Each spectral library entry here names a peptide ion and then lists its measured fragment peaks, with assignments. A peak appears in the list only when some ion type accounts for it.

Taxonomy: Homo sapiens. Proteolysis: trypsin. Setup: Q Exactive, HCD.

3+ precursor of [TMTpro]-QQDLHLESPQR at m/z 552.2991
101.07,11 Imm-Q
110.07,100 Imm-H
112.09,4 Imm-R-NH3
158.09,5 y1-NH3
175.12,25 y1
216.10,4 internal-QD-CO
223.16,13 internal-LH-CO
226.12,10 internal-PQ
244.09,4 internal-QD
251.15,21 internal-LH
286.15,4 y2-NH3
305.21,12 cleaved tag
366.18,6 internal-DLH
383.20,15 y3-NH3
400.23,9 y3
405.28,3 a1
433.27,20 b1
433.73,8 y7(2+)
463.75,6 b5(2+)
467.23,3 internal-HLES
470.23,5 y4-NH3
487.26,30 y4
561.33,6 b2
598.29,5 y5-H2O
616.30,31 y5
659.33,2 b3-NH3
676.36,60 b3
729.39,44 y6
761.45,5 a4
789.44,24 b4
866.45,15 y7
979.53,4 y8
1094.56,4 y9
1222.61,3 y10
Match probability: 99%

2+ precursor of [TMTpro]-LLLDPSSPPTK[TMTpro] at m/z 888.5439
157.10,3 internal-PS-CO
167.08,3 internal-PS-H2O
185.09,3 internal-PS
296.16,2 internal-PPT
305.21,27 cleaved tag
390.30,25 a1
418.30,66 b1
451.32,22 y1
503.39,5 a2
531.38,43 b2
534.36,3 y2-H2O
552.37,5 y2
616.47,3 a3
644.47,18 b3
649.42,23 y3
728.46,3 y4-H2O
746.47,100 y4
759.49,71 b4
815.50,3 y5-H2O
833.51,13 y5
920.54,3 y6
943.58,3 b6
999.58,3 y7-H2O
1002.62,3 a7
1012.60,5 b7-H2O
1017.59,30 y7
1030.61,4 b7
1132.62,3 y8
Match probability: 99%

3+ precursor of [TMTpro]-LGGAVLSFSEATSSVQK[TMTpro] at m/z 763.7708
102.06,4 Imm-E
120.08,62 Imm-F
171.08,7 internal-TS-H2O
173.09,6 internal-AT
183.11,7 internal-LS-H2O
189.09,4 internal-TS
199.07,6 internal-SE-H2O
201.12,5 internal-LS
207.11,11 internal-SF-CO
217.08,11 internal-SE
217.10,7 internal-SF-H2O
235.11,9 internal-SF
288.12,6 internal-SEA
304.13,17 internal-SFS-H2O
305.21,12 cleaved tag
322.14,3 internal-SFS
390.30,3 a1
418.30,15 b1
451.32,45 y1
475.32,4 b2
532.34,12 b3
561.37,7 y2-H2O
562.35,20 y2-NH3
575.38,8 a4
579.38,48 y2
603.38,73 b4
674.45,8 a5
678.45,16 y3
702.45,100 b5
765.48,14 y4
815.53,47 b6
852.51,12 y5
884.55,31 b7-H2O
902.56,22 b7
953.56,7 y6
1031.62,7 b8-H2O
1049.63,3 b8
1136.66,4 b9
1265.71,3 b10
Match probability: 99%

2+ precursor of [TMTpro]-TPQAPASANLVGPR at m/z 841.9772
112.09,4 Imm-R-NH3
169.10,4 internal-AP
175.12,6 y1
198.12,4 internal-PQ-CO
226.12,19 internal-PQ
238.12,6 internal-PAS-H2O
255.15,9 y2-NH3
256.13,4 internal-PAS
272.17,6 y2
297.16,17 internal-PQA
305.21,24 cleaved tag
312.17,13 y3-NH3
329.19,11 y3
378.27,31 a1
406.26,84 b1
411.24,4 y4-NH3
428.26,7 y4
441.21,10 internal-PASAN
465.24,5 internal-PQAPA
541.35,7 y5
554.29,12 internal-PASANL
603.38,5 a3
631.37,15 b3
638.36,5 y6-NH3
655.39,4 y6
674.41,5 a4
702.41,21 b4
726.42,6 y7
813.46,7 y8
884.50,4 y9
964.52,5 y10-NH3
981.55,52 y10
1052.58,23 y11
1180.64,6 y12
1260.67,8 y13-NH3
1277.70,100 y13
Match probability: 99%